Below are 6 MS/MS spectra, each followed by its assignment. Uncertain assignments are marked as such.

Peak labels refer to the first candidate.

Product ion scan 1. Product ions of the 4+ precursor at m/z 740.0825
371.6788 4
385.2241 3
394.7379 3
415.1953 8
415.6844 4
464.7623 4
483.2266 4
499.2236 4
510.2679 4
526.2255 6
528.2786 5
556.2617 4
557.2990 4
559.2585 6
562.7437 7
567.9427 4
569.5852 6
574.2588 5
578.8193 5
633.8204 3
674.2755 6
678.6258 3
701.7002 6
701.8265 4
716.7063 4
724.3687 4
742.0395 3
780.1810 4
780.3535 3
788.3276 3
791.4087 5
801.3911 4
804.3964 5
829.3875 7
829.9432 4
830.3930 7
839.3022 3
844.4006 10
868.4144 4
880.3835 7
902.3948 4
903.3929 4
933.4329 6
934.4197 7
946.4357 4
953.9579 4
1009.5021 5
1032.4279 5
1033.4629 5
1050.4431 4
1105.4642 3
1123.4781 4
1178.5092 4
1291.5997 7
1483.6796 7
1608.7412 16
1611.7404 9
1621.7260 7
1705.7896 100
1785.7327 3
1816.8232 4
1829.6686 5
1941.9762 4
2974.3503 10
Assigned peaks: 559.2585 [y5], 902.3948 [y8 +EVD], 1178.5092 [y10 +FE], 1291.5997 [y11 +I], 1608.7412 [y14 +PGY], 1705.7896 [y15 +P], 574.2588 [b5], 371.6788 [b7²⁺ +PA], 829.3875 [b8 +S], 415.1953 [b8²⁺], 1123.4781 [b10 +YM], 844.4006 [y15-H2O²⁺], 1816.8232 [y16-H2O], 556.2617 [b5-H2O], 1105.4642 [b10-H2O], 801.3911 [a8], 528.2786 [internal PPGYI], 830.3930 [b8 13C], 903.3929 [y8 13C]
Peptide: DLGKC(+57.02)PASYMEPPGYIFEEVDSMGHK
Assignment confidence: 90%
Formula: C130H193N31O42S3; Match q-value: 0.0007; Observed mass: 2956.301 Da; Order taken from the database: D1-C5, P6-A7, Y9-M10, P13-Y15, F17-E18, E19-D21, S22-K26

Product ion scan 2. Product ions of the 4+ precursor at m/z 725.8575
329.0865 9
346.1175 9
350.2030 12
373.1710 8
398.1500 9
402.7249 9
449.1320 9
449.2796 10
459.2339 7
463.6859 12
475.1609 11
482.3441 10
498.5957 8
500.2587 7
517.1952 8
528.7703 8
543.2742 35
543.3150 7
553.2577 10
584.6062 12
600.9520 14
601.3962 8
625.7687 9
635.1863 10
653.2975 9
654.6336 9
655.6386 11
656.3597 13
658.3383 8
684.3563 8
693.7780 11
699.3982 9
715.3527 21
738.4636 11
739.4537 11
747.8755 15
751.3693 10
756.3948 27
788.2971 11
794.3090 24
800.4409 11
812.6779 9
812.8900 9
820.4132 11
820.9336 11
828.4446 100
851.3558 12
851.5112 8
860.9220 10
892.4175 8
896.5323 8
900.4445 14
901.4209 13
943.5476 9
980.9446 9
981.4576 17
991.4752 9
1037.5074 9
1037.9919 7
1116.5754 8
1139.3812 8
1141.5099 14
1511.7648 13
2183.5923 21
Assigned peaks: 601.3962 [y5], 738.4636 [y6 +H], 1511.7648 [y12], 756.3948 [y12²⁺], 820.4132 [y13²⁺ +Q], 900.4445 [y14²⁺ +C(+57.02)], 543.3150 [b5], 658.3383 [b6 +D], 715.3527 [b7 +G], 828.4446 [b8 +I], 747.8755 [y12-NH3²⁺], 1141.5099 [b19-H2O²⁺], 346.1175 [internal C(+57.02)QG], 373.1710 [internal KED], 475.1609 [internal C(+57.02)QGE]
Peptide: TALKEDGILC(+57.02)C(+57.02)QGEC(+57.02)QWLHLDLIK
Assignment confidence: 90%
Formula: C125H202N34O39S3; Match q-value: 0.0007; Observed mass: 2899.401 Da; Order taken from the database: T1-E5, L9-C10, G13-L18, L20-K24

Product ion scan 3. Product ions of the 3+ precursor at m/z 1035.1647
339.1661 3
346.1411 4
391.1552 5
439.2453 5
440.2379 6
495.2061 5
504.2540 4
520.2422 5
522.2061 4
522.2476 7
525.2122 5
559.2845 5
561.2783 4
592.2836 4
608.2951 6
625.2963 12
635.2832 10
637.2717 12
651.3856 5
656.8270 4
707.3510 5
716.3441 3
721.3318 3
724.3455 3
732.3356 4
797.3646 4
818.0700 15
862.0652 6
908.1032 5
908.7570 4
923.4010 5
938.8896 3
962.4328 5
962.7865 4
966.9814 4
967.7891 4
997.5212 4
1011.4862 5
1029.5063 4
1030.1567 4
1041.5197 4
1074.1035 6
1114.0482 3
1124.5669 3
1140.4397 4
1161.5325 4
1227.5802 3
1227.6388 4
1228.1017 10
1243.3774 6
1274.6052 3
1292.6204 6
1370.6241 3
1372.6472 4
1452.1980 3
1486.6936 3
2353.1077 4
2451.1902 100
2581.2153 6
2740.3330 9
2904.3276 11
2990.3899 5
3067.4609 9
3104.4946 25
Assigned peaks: 440.2379 [y3 +HQR], 1124.5669 [y9], 656.8270 [y11²⁺ +ST], 707.3510 [y12²⁺ +T], 2451.1902 [y20], 2740.3330 [y23 +GTM], 1452.1980 [y24²⁺ +Y], 2990.3899 [y25 +S], 522.2476 [b5], 1486.6936 [y25-H2O²⁺], 504.2540 [b5-H2O], 635.2832 [b6-H2O], 732.3356 [b7-H2O], 1029.5063 [precursor-NH3³⁺]
Peptide: LSYGTMPQFFQYQVTSTSC(+57.02)LNPLHQR
Assignment confidence: 90%
Formula: C138H207N37O41S2; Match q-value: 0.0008; Observed mass: 3102.472 Da; Order taken from the database: G4-T5, P7-V14, S16-T17, S18-L23, H24-R26

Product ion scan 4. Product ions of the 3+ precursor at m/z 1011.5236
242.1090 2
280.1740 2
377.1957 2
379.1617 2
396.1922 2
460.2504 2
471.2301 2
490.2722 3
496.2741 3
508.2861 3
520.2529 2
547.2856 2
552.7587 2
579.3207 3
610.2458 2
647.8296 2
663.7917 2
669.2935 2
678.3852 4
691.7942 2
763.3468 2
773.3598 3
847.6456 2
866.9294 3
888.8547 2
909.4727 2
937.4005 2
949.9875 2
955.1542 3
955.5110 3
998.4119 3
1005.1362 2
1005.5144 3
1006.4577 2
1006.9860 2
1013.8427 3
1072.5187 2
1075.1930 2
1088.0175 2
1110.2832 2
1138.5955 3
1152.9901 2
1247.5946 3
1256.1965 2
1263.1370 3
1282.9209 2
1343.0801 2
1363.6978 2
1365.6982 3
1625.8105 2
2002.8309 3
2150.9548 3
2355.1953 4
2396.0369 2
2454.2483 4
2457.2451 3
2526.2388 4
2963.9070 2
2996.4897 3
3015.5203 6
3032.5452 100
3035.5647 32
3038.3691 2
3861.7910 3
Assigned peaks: 1138.5955 [y10], 2355.1953 [y20], 2454.2483 [y21 +V], 1263.1370 [y22²⁺ +A], 508.2861 [b5], 579.3207 [b6 +A], 678.3852 [b7 +V], 377.1957 [b4-H2O], 490.2722 [b5-H2O], 1072.5187 [b19-NH3²⁺], 280.1740 [a3], 1005.5144 [precursor-H2O³⁺], 3032.5452 [precursor]
Peptide: GIHSLAVVLMHSYTWAQHEQQVGTLAR
Assignment confidence: 60%
Observed mass: 3031.549 Da

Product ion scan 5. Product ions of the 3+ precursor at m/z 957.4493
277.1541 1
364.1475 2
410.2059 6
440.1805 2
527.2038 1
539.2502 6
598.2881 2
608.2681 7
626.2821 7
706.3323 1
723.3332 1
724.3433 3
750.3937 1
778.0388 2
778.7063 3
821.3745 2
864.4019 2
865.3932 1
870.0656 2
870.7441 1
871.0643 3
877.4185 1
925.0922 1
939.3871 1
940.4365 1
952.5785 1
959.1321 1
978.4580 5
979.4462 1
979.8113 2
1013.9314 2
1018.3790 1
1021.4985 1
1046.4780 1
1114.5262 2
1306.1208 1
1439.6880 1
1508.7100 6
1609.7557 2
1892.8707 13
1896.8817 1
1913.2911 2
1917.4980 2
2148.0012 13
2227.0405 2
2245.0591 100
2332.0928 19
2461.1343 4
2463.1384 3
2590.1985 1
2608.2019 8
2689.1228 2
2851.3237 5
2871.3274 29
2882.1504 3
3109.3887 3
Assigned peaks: 706.3323 [y13²⁺], 1508.7100 [y14 +P], 1609.7557 [y15 +T], 1892.8707 [y18 +PGE], 2148.0012 [y21 +PGT], 2245.0591 [y22 +P], 2332.0928 [y23 +S], 2461.1343 [y24 +E], 2608.2019 [y25 +F], 870.0656 [y25³⁺], 410.2059 [b3 +VYF], 539.2502 [b4 +E], 626.2821 [b5 +S], 723.3332 [b6 +P], 877.4185 [b8 +PG], 978.4580 [b9 +T], 2227.0405 [y22-H2O], 2590.1985 [y25-H2O], 608.2681 [b5-H2O], 1114.5262 [b11-H2O], 598.2881 [a5], 364.1475 [internal FES], 440.1805 [internal YFE]
Peptide: VYFESPPGTPGETPGPGNNPDKDDQVR
Assignment confidence: 90%
Formula: C124H184N34O45; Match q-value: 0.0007; Observed mass: 2869.326 Da; Order taken from the database: V1-Y2, P7-G8, P10-E12, G15-R27

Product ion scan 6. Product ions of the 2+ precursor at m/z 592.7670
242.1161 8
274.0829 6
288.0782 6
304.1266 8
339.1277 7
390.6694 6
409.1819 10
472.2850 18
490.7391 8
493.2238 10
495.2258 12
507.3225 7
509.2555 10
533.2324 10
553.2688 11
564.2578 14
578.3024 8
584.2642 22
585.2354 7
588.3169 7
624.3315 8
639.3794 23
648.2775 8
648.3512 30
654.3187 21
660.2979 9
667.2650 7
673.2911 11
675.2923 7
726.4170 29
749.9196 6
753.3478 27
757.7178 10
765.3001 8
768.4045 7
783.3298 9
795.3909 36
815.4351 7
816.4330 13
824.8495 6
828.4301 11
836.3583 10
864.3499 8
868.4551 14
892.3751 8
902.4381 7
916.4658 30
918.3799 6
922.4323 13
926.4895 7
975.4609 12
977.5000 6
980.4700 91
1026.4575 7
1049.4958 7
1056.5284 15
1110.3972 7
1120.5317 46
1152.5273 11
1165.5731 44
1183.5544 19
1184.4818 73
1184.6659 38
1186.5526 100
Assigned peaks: 648.3512 [y6], 795.3909 [y7 +M(+15.99)], 980.4700 [y10 +GGA], 490.7391 [y10²⁺], 564.2578 [y11²⁺ +M(+15.99)], 765.3001 [b8], 864.3499 [b9 +V], 836.3583 [a9]
Peptide: GM(+15.99)GGAM(+15.99)DLVSSK
Assignment confidence: 99%
Formula: C46H81N13O19S2; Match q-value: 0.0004; Observed mass: 1183.519 Da; Order taken from the database: G3-A5, D7-L8, S10-K12

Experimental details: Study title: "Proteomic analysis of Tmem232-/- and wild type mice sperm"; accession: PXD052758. The biological source of the sample is Mus musculus. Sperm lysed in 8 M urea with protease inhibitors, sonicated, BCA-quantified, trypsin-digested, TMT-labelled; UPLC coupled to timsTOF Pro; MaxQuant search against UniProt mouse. Protease for the digest: trypsin. Acquired on timsTOF Pro. Peaks come from MaxQuant's processed lists, in which most multiply charged fragments are given as 1+.